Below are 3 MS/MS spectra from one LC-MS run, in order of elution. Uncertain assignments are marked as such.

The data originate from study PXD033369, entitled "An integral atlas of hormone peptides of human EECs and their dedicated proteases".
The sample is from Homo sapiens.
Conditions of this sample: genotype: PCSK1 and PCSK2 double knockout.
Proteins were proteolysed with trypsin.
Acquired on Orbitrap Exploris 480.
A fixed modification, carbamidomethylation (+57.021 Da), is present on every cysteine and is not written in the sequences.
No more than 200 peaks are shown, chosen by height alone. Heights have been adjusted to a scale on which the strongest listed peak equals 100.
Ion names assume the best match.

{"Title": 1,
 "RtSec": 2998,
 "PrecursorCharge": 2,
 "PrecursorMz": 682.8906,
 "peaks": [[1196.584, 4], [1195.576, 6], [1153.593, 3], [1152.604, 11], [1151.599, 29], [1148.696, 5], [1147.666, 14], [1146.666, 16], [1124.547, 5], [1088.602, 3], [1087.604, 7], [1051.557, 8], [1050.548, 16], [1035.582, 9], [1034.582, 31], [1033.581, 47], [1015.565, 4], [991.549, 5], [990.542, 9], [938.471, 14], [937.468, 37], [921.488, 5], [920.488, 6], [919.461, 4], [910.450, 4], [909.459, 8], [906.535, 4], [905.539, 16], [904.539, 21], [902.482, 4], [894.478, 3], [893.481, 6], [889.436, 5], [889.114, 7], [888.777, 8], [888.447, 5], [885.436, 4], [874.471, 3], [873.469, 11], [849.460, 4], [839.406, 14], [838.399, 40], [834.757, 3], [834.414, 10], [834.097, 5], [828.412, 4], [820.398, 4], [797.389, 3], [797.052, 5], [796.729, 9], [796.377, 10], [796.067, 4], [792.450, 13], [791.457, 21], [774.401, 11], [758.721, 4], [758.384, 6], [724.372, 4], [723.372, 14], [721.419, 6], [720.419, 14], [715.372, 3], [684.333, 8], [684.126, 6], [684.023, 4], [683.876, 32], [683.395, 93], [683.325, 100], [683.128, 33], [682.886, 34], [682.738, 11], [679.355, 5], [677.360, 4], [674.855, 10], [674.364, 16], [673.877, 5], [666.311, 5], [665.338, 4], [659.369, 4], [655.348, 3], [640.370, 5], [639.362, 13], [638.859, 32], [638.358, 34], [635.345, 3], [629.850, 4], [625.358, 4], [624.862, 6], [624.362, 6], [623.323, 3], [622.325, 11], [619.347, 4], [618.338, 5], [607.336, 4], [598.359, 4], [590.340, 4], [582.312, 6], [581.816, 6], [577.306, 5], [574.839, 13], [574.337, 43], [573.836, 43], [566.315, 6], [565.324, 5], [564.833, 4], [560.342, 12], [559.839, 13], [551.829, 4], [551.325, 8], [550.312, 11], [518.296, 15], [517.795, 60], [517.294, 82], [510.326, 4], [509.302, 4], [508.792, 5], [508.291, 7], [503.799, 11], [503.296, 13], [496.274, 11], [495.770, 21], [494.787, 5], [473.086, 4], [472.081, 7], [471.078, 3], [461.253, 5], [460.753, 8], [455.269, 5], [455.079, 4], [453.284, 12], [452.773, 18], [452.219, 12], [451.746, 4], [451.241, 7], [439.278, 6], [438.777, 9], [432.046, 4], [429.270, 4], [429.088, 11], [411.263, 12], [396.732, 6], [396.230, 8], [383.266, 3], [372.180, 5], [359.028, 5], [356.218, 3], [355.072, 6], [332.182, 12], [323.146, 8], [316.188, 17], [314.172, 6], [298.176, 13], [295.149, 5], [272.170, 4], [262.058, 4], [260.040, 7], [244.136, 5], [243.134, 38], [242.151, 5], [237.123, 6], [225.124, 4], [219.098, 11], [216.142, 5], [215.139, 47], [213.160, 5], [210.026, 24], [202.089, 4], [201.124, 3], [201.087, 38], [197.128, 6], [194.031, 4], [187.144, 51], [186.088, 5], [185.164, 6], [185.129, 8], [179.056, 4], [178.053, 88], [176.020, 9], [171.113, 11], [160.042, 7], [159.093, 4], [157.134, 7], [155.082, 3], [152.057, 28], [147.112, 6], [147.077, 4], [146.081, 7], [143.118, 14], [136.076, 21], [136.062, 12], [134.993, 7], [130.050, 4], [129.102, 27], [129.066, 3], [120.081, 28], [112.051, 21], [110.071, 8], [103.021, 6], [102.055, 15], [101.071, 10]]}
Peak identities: 101.071 (a(2)) | 102.055 (E immonium) | 110.071 (H immonium) | 129.066 (b(2)) | 186.088 (b(3)) | 201.087 (y(2)-H2O) | 202.089 (y(2)-H2O isotope) | 219.098 (y(2)) | 242.151 (internal GLA) | 314.172 (y(3)-H2O) | 323.146 (b(4)) | 332.182 (y(3)) | 356.218 (internal LEL) | 372.180 (internal ELE) | 396.230 (b(9)^2) | 396.732 (b(9)^2 isotope) | 451.241 (b(5)) | 452.773 (b(10)^2) | 508.291 (b(11)-H2O^2) | 508.792 (b(11)-H2O^2 isotope) | 517.294 (b(11)^2) | 517.795 (b(11)^2 isotope) | 518.296 (b(11)^2 2nd isotope) | 550.312 (b(6)) | 564.833 (b(12)-H2O^2) | 565.324 (b(12)-NH3^2) | 573.836 (b(12)^2) | 574.337 (b(12)^2 isotope) | 574.839 (b(12)^2 2nd isotope) | 590.340 (y(11)^2) | 607.336 (b(7)) | 629.850 (b(13)-NH3^2) | 638.358 (b(13)^2) | 638.859 (b(13)^2 isotope) | 639.362 (b(13)^2 2nd isotope) | 673.877 (prec-H2O^2) | 674.364 (prec-NH3^2) | 682.886 (prec^2) | 720.419 (b(8)) | 721.419 (b(8) isotope) | 791.457 (b(9)) | 904.539 (b(10)) | 905.539 (b(10) isotope) | 906.535 (b(10) 2nd isotope) | 1015.565 (b(11)-H2O) | 1033.581 (b(11)) | 1034.582 (b(11) isotope) | 1035.582 (b(11) 2nd isotope) | 1146.666 (b(12)) | 1147.666 (b(12) isotope)
Interpretation: AGGHKVGLALELEA
P(correct): 99%
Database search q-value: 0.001
Termini: one end was not made by the enzyme

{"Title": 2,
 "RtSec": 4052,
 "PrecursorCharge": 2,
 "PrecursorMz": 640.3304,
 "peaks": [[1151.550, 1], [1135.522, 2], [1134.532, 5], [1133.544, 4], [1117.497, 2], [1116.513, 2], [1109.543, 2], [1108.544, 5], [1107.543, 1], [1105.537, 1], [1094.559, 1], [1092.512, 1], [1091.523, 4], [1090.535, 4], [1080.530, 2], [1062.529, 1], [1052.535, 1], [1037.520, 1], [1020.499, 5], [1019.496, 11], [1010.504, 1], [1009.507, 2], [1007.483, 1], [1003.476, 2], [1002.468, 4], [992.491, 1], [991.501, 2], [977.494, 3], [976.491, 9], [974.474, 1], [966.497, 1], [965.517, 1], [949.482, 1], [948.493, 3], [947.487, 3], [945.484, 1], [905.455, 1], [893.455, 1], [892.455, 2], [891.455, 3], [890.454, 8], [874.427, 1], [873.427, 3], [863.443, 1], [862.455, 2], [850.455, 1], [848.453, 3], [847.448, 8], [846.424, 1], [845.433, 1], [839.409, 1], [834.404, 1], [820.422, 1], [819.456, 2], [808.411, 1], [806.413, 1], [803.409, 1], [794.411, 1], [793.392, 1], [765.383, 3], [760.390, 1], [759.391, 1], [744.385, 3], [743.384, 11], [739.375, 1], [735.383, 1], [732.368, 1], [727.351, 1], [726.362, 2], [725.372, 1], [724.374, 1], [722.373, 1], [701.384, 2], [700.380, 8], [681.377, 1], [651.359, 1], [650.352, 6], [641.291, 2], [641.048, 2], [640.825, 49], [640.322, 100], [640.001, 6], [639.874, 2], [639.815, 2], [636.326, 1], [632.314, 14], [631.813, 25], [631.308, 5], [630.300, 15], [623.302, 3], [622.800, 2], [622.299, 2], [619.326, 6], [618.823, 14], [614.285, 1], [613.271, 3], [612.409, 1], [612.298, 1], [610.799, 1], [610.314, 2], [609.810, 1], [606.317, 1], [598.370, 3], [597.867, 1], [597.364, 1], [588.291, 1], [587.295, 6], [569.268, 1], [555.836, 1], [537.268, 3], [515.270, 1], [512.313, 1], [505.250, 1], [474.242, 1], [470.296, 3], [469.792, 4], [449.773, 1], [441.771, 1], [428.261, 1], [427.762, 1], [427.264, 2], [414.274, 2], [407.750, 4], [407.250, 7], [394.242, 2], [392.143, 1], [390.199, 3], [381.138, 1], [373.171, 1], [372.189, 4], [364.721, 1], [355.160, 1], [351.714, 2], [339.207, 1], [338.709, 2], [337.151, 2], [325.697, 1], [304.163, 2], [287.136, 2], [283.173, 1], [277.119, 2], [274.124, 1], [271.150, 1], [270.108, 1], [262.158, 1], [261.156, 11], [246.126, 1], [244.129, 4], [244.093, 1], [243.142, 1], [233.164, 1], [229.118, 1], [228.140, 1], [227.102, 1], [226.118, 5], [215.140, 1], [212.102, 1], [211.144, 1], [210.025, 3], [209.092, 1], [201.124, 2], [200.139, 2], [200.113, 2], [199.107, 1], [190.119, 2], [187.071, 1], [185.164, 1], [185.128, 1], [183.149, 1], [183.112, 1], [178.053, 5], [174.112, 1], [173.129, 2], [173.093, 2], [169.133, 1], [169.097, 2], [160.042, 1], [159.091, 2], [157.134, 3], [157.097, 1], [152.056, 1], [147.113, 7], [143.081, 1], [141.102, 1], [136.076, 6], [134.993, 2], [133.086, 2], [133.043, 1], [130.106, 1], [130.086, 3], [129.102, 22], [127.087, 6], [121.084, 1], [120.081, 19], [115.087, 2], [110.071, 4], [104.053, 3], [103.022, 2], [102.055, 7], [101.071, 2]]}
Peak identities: 102.055 (E immonium) | 120.081 (F immonium) | 121.084 (F immonium isotope) | 129.102 (y(1)-H2O) | 130.086 (y(1)-NH3) | 130.106 (y(1)-H2O isotope) | 141.102 (internal AP-CO) | 147.113 (y(1)) | 169.097 (internal AP) | 200.113 (b(1)) | 201.124 (internal DL-CO) | 229.118 (internal DL) | 244.093 (internal EN) | 244.129 (y(2)-NH3) | 261.156 (y(2)) | 262.158 (y(2) isotope) | 271.150 (b(2)) | 277.119 (internal FE) | 372.189 (b(6)^2) | 373.171 (y(3)-NH3) | 390.199 (y(3)) | 505.250 (y(8)^2) | 515.270 (b(4)) | 537.268 (y(4)) | 612.298 (b(5)-H2O) | 613.271 (b(5)-NH3) | 630.300 (b(5)) | 631.308 (b(5) isotope) | 631.813 (prec-NH3^2) | 632.314 (prec-NH3^2 isotope) | 640.322 (prec^2) | 640.825 (prec^2 isotope) | 650.352 (y(5)) | 651.359 (y(5) isotope) | 726.362 (b(6)-NH3) | 743.384 (b(6)) | 744.385 (b(6) isotope) | 765.383 (y(6)) | 862.455 (a(7)) | 873.427 (b(7)-NH3) | 874.427 (b(7)-NH3 isotope) | 890.454 (b(7)) | 891.455 (b(7) isotope) | 892.455 (b(7) 2nd isotope) | 893.455 (b(7) 3rd isotope) | 991.501 (y(8)-H2O) | 992.491 (y(8)-NH3) | 1002.468 (b(8)-NH3) | 1003.476 (b(8)-NH3 isotope) | 1009.507 (y(8)) | 1010.504 (y(8) isotope) | 1019.496 (b(8)) | 1020.499 (b(8) isotope) | 1062.529 (y(9)-H2O) | 1080.530 (y(9)) | 1105.537 (a(9)) | 1116.513 (b(9)-NH3) | 1133.544 (b(9))
Interpretation: (+43.01)-RAPFDLFENK
P(correct): 90%
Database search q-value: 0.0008

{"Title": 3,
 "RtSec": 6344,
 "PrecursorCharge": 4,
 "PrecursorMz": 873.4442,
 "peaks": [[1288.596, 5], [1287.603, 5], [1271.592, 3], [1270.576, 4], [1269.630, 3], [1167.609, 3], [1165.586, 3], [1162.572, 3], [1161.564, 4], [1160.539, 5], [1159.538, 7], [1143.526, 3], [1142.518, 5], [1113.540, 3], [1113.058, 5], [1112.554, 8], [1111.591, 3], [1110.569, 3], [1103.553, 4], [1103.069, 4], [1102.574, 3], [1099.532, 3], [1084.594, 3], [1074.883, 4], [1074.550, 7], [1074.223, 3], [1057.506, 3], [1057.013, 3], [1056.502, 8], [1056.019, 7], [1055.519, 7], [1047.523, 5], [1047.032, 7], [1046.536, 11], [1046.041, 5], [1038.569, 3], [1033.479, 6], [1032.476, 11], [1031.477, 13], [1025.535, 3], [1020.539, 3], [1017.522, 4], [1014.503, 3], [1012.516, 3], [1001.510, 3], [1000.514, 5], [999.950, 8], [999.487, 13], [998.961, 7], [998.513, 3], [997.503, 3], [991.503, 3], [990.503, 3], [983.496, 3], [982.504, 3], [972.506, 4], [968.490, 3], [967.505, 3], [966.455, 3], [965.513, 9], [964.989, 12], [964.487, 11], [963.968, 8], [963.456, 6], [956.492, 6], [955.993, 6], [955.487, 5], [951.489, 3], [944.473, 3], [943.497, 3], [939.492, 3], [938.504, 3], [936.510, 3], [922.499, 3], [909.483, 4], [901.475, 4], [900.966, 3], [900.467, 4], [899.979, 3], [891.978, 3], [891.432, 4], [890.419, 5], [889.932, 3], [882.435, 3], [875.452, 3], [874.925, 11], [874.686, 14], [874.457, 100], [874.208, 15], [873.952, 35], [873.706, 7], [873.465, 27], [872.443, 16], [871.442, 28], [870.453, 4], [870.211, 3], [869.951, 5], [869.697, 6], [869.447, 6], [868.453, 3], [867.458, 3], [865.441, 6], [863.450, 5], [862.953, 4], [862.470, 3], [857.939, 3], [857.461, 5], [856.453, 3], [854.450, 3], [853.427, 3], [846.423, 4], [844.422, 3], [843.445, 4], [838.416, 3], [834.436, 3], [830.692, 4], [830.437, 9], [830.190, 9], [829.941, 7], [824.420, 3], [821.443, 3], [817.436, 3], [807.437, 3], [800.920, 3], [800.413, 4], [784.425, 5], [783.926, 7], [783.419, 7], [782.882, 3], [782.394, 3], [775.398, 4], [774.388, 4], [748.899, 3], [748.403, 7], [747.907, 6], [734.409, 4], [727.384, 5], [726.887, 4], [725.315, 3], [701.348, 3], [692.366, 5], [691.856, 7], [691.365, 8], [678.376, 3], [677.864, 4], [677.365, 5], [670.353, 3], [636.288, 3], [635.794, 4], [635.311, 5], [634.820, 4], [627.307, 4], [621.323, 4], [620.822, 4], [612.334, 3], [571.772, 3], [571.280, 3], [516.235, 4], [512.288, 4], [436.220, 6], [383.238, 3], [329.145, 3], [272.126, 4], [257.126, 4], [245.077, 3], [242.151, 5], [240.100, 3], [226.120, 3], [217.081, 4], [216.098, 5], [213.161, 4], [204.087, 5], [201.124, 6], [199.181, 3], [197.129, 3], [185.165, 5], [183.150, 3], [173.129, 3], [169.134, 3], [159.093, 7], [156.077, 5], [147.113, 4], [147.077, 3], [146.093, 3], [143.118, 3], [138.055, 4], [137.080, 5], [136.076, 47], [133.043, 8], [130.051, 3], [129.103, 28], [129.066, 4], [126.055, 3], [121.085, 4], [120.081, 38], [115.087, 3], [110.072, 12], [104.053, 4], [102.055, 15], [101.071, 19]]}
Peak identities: 101.071 (Q immonium) | 102.055 (E immonium) | 110.072 (H immonium) | 120.081 (F immonium) | 121.085 (F immonium isotope) | 129.103 (y(1)-H2O) | 133.043 (C(cam) immonium) | 136.076 (Y immonium) | 137.080 (Y immonium isotope) | 147.113 (y(1)) | 185.165 (internal LV-CO) | 213.161 (internal LV) | 216.098 (internal SQ) | 242.151 (internal LQ) | 245.077 (internal DE) | 257.126 (internal QQ) | 272.126 (b(2)) | 329.145 (b(3)) | 383.238 (y(3)) | 436.220 (y(7)^2) | 512.288 (y(4)) | 516.235 (y(8)^2) | 627.307 (y(5)) | 634.820 (b(11)^2) | 635.794 (y(10)-NH3^2) | 691.365 (b(12)^2) | 747.907 (b(13)^2) | 748.403 (b(13)^2 isotope) | 748.899 (b(13)^2 2nd isotope) | 774.388 (y(6)) | 775.398 (y(6) isotope) | 783.419 (b(14)^2) | 783.926 (b(14)^2 isotope) | 784.425 (b(14)^2 2nd isotope) | 853.427 (y(7)-H2O) | 871.442 (y(7)) | 872.443 (y(7) isotope) | 889.932 (y(14)^2) | 891.978 (b(16)-NH3^2) | 900.467 (b(16)^2) | 900.966 (b(16)^2 isotope) | 901.475 (b(16)^2 2nd isotope) | 955.487 (b(24)^3) | 963.456 (y(15)^2) | 964.487 (b(17)^2) | 964.989 (b(17)^2 isotope) | 998.961 (y(16)^2) | 1031.477 (y(8)) | 1032.476 (y(8) isotope) | 1033.479 (y(8) 2nd isotope) | 1046.041 (b(18)^2) | 1046.536 (b(18)^2 isotope) | 1047.032 (b(18)^2 2nd isotope) | 1055.519 (y(17)^2) | 1056.019 (y(17)^2 isotope) | 1056.502 (b(9)) | 1057.506 (b(9) isotope) | 1102.574 (b(19)^2) | 1103.069 (b(19)^2 isotope) | 1103.553 (y(18)-NH3^2) | 1111.591 (y(28)^3) | 1142.518 (y(9)-NH3) | 1143.526 (y(9)-NH3 isotope) | 1159.538 (y(9)) | 1160.539 (y(9) isotope) | 1161.564 (y(19)^2) | 1270.576 (y(10)-NH3) | 1287.603 (y(10)) | 1288.596 (y(10) isotope)
Interpretation: (+43.01)-DLGEEHFKGLVLIAFSQYLQQCPFDEHVK
P(correct): 75%